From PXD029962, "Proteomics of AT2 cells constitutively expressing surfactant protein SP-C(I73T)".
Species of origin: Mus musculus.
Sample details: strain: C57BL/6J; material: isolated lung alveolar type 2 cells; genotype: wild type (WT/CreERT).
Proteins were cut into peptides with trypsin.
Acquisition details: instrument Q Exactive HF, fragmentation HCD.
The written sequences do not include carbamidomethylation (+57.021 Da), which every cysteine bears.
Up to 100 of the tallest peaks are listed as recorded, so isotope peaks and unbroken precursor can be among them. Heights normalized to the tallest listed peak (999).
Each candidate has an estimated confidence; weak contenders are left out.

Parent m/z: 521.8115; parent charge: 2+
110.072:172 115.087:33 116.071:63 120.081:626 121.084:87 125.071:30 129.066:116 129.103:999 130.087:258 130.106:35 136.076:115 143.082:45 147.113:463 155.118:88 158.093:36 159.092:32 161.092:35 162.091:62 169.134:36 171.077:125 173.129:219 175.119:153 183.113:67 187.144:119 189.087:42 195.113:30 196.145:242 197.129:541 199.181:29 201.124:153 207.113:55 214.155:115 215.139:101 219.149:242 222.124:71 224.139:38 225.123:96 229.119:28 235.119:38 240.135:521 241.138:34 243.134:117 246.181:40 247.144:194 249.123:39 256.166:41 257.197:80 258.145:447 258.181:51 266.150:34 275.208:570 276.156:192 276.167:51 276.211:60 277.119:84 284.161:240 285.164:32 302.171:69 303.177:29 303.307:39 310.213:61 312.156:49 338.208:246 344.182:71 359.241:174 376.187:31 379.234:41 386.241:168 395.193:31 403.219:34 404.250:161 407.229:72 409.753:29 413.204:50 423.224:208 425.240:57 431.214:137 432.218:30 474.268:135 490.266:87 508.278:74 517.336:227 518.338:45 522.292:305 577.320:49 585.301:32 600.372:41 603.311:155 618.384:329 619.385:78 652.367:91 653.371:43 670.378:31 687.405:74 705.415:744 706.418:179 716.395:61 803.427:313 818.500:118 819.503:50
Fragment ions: 147.113 -> y(1) +K, 275.208 -> y(2) +K, 404.250 -> y(3) +E, 517.336 -> y(4) +L, 618.384 -> y(5) +T, 705.415 -> y(6) +S, 818.500 -> y(7) +L, 409.753 -> y(7)^2, 225.123 -> b(2) +[Gln->pyro-Glu]-QL, 338.208 -> b(3) +L, 425.240 -> b(4) +S, 129.103 -> y(1)-H2O, 130.087 -> y(1)-NH3, 257.197 -> y(2)-H2O, 258.181 -> y(2)-NH3, 386.241 -> y(3)-H2O, 600.372 -> y(5)-H2O, 687.405 -> y(6)-H2O, 207.113 -> b(2)-H2O, 407.229 -> b(4)-H2O, 508.278 -> b(5)-H2O, 197.129 -> a(2), 310.213 -> a(3), 284.161 -> int. LST-H2O, 302.171 -> int. LST, 344.182 -> int. TLE, 431.214 -> int. STLE, 130.106 -> y(1)-H2O isotope, 276.211 -> y(2) isotope, 285.164 -> int. LST-H2O isotope, 303.177 -> int. LST isotope, 432.218 -> int. STLE isotope, 518.338 -> y(4) isotope, 619.385 -> y(5) isotope, 706.418 -> y(6) isotope, 819.503 -> y(7) isotope
Top candidate: [Gln->pyro-Glu]-QLLSTLEKK
Match confidence: near certain, 99%
Modified residues: cyclisation to pyroglutamate on the N-terminus
Chemical formula: C47H83N11O15
Monoisotopic mass: 1041.6070 Da
Precursor mass error: +1.4 ppm
Matched intensity: 48%
Backbone bonds with an ion: 7 of 8
Neutral mass: 1041.608 Da